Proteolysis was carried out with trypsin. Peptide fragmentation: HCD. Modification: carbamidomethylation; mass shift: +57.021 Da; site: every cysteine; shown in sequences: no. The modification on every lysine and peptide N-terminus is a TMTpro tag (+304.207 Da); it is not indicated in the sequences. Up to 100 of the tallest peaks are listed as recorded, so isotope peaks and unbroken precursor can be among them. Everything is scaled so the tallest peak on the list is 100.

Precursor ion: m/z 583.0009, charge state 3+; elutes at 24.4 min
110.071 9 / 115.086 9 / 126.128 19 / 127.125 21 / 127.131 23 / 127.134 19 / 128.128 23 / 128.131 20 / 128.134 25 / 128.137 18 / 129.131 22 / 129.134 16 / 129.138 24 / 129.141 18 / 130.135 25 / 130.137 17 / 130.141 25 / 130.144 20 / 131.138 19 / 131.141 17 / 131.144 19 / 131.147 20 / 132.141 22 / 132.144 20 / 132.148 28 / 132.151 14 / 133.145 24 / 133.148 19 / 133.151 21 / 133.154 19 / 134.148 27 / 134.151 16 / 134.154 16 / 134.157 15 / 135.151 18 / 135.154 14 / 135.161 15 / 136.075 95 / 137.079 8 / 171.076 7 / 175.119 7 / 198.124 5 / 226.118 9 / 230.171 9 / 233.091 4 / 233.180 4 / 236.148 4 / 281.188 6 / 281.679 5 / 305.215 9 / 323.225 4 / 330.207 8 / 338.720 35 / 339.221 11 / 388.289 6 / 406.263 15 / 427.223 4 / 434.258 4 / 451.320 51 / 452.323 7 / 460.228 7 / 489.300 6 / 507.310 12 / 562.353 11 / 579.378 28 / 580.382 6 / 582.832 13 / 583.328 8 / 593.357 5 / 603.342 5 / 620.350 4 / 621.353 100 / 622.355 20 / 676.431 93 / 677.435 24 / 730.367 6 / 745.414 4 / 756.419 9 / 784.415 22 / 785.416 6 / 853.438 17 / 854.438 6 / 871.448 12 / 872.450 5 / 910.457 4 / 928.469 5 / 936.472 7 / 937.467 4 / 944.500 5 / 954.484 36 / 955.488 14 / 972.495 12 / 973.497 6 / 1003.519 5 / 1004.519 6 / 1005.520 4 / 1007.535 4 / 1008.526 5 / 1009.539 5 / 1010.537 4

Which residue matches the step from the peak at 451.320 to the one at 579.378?
Gap: 128.058 | Match: glutamine (Q) | Residue mass: 128.059

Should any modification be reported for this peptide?
The answer is no.

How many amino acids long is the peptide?
It contains 10 residues.

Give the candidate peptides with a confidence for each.
#1 TTNYSTVPQK, firm

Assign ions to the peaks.
126.128 -> reporter ion, 127.125 -> reporter ion, 127.131 -> reporter ion, 127.134 -> reporter ion, 128.128 -> reporter ion, 128.131 -> reporter ion, 128.134 -> reporter ion, 128.137 -> reporter ion, 129.131 -> reporter ion, 129.134 -> reporter ion, 129.138 -> reporter ion, 129.141 -> reporter ion, 130.135 -> reporter ion, 130.137 -> reporter ion, 130.141 -> reporter ion, 130.144 -> reporter ion, 131.138 -> reporter ion, 131.141 -> reporter ion, 131.144 -> reporter ion, 131.147 -> reporter ion, 132.141 -> reporter ion, 132.144 -> reporter ion, 132.148 -> reporter ion, 132.151 -> reporter ion, 133.145 -> reporter ion, 133.148 -> reporter ion, 133.151 -> reporter ion, 133.154 -> reporter ion, 134.148 -> reporter ion, 134.151 -> reporter ion, 134.154 -> reporter ion, 134.157 -> reporter ion, 135.151 -> reporter ion, 135.154 -> reporter ion, 135.161 -> reporter ion, 136.075 -> immonium Y, 137.079 -> immonium Y iso1, 198.124 -> internal-PQ-CO, 226.118 -> internal-PQ, 281.679 -> y2-NH3^2, 305.215 -> whole tag, 330.207 -> y3-NH3^2, 338.720 -> y3^2, 339.221 -> y3^2 iso1, 406.263 -> b1, 451.320 -> y1, 452.323 -> y1 iso1, 489.300 -> b2-H2O, 507.310 -> b2, 562.353 -> y2-NH3, 579.378 -> y2, 580.382 -> y2 iso1, 593.357 -> a3, 603.342 -> b3-H2O, 621.353 -> b3, 622.355 -> b3 iso1, 676.431 -> y3, 677.435 -> y3 iso1, 756.419 -> a4, 784.415 -> b4, 785.416 -> b4 iso1, 853.438 -> b5-H2O, 854.438 -> b5-H2O iso1, 871.448 -> b5, 872.450 -> b5 iso1, 944.500 -> a6, 954.484 -> b6-H2O, 955.488 -> b6-H2O iso1, 972.495 -> b6, 973.497 -> b6 iso1

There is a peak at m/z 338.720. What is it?
The peak at m/z 338.720 belongs to y3^2, i.e. the last 3 residues (PQK), charge 2+.

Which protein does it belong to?
Zinc finger CCCH domain-containing protein 14 (ZC3H14, Q6PJT7), residues 369 to 378.

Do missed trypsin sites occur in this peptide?
The peptide contains none.